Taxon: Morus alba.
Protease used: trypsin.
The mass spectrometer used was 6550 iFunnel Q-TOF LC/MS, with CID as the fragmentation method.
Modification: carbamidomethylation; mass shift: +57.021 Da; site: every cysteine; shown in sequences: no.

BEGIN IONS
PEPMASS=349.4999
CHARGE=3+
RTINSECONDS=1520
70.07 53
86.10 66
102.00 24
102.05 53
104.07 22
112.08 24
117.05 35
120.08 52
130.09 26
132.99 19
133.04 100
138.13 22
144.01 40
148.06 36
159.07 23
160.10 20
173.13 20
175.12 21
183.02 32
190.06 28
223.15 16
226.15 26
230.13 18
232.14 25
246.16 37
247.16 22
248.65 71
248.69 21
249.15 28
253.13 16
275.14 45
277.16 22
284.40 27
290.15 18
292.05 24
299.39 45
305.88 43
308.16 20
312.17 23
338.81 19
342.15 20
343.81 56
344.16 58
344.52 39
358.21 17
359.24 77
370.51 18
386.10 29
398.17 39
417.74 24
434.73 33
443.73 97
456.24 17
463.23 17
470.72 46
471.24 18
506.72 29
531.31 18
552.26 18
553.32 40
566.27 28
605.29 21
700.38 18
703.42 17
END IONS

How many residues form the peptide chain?
Peptide length = 9 residues.

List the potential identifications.
CGEFGHLAR
How sure: 0.99
Other contenders: n/a

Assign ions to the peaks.
86.10,L/I immonium
102.05,E immonium
120.08,F immonium
133.04,a1
175.12,y1
246.16,y2
248.65,y4 2+
277.16,y5 2+
342.15,int FGH
359.24,y3
434.73,y8-H2O 2+
443.73,y8 2+
553.32,y5
700.38,y6

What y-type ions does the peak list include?
y1, y2, y3, y4, y5, y6 and y8.

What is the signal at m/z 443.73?
m/z 443.73, ion y8 2+, the last 8 residues (GEFGHLAR), charge 2+.

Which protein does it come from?
Glycine-rich protein 2 (L484_026671, W9SMZ6, Morus notabilis), residues 192 to 200.

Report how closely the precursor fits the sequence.
The theoretical value, m/z 349.4994, yields a relative error of +1.5 ppm.